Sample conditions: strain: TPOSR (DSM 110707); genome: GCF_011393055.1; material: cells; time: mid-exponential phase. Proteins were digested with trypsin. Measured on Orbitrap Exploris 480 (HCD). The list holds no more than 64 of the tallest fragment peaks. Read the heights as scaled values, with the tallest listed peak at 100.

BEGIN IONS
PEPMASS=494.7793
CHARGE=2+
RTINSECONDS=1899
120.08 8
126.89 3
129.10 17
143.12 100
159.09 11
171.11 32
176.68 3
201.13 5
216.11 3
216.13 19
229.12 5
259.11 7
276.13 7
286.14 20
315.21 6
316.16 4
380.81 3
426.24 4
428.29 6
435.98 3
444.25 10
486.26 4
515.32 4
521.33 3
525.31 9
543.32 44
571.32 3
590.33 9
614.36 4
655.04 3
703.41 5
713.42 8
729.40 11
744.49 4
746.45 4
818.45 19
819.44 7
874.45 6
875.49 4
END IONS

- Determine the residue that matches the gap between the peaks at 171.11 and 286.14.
  Difference 115.03, in line with aspartate (D) (residue mass 115.03).

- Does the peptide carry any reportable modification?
  No reportable modification.

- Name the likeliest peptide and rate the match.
  AVDLSKVWA
Estimated probability: 0.99

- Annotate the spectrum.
  143.12: a2
171.11: b2
286.14: b3
818.45: y7
216.13: int SK
159.09: immonium W
444.25: int DLSK
590.33: y5
713.42: b7
276.13: y2
428.29: int LSKV
315.21: int SKV
201.13: int LS
229.12: int DL
703.41: y6
486.26: b5

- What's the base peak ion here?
  At m/z 143.12: a2, corresponding to the first 2 residues (AV), charge 1+, minus CO.

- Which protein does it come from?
  Endonuclease, Uma2 family (Restriction endonuclease fold) (SAMN02745219_00578, A0A1M6C341, Desulfofundulus thermosubterraneus), residues 179 to 187.